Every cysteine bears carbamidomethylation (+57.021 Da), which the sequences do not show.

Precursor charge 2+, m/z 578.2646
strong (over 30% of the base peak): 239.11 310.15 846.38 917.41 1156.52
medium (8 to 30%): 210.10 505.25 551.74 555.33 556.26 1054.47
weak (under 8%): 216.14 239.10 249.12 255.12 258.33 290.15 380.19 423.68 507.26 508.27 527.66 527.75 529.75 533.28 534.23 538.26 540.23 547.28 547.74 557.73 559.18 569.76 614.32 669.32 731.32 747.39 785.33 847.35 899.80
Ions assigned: 505.25 (y4), 846.38 (y7 +PED), 423.68 (y7²⁺), 917.41 (y8 +A), 1054.47 (y9 +H), 239.11 (b2 +TH), 310.15 (b3 +A), 731.32 (y6-H2O), 559.18 (int. PEDCG)
Suggested sequence: THAPEDCGIR (good, 90%)
Mods: only the fixed ones
Mass error: +0.7 ppm
Share of listed intensity explained: 55%
Bonds covered: 4 of 9
Source protein: Agmatinase, hypothetical (BruAb1_0803, Q57DW3)
Protein's organism: Brucella abortus
Measured neutral mass: 1154.515 Da
Stretches of unproven order: P4-D6, C7-R10

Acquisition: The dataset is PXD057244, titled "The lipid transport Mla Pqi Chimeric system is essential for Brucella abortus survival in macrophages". The origin of the sample is Brucella abortus. The digest was prepared with trypsin. The mass spectrometer used for acquisition was timsTOF Pro.